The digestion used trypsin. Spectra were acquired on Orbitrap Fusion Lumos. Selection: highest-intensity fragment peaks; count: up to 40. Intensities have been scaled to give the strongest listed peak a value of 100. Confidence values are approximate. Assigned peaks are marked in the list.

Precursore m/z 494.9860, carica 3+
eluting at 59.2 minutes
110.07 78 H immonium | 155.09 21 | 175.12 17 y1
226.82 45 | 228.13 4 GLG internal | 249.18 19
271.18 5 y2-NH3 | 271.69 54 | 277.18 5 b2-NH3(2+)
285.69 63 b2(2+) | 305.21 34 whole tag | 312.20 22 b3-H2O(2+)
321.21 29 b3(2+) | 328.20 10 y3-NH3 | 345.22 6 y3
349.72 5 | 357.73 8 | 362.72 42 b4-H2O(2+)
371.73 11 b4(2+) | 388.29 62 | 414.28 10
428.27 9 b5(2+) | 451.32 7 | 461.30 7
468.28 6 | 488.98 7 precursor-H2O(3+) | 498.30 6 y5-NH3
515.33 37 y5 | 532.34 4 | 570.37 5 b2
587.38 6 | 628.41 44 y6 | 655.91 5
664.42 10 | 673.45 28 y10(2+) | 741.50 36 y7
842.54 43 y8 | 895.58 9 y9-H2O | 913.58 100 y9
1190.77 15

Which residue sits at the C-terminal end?
Arginine, symbol R.

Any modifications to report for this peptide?
Yes, a TMTpro tag on K2.

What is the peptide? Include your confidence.
HK(tmtpro)ATLLGLGLR
Match confidence: 99%